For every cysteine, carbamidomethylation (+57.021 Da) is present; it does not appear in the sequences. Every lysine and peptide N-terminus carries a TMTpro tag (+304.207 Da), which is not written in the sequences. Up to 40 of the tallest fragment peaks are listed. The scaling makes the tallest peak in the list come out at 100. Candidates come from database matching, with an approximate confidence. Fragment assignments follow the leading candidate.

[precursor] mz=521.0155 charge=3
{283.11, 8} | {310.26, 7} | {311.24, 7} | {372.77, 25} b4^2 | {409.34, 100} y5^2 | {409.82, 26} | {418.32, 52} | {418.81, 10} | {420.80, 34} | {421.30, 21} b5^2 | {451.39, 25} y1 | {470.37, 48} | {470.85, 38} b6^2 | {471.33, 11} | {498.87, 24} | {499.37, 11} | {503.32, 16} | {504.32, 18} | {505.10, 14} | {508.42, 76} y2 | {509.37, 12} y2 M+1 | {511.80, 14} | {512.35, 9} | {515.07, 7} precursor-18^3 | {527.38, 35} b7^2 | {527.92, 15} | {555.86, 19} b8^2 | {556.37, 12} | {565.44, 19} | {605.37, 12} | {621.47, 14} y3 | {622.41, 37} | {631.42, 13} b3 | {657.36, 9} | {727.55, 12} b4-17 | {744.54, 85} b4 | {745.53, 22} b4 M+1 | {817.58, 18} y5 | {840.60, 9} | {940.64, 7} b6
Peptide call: VNIIPVIGK [confident]
PTMs: only the fixed ones
Precursor mass error: -0.8 ppm
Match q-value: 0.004
Neutral mass: 1560.025 Da

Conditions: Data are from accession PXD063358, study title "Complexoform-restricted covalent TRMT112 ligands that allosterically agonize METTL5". Organism(s): Homo sapiens. Experimental condition: strain: Ramos; material: cells; extract: streptavidin enrichment of probe-labelled proteins (protein-directed ABPP); method: TMT multiplex, MS3, Orbitrap; multiplexed conditions: DMSO or competitors FWG-1A, FWG-1B, FWG-2A, FWG-2B (50 µM, 3 h) followed by alkyne probes FWG-3A, FWG-3B, FWG-4A, FWG-4B (10 µM, 1 h); fraction: 01. Cleaved with trypsin. Dissociation method: CID. MS2 resolution: low (0.5 m/z tolerance).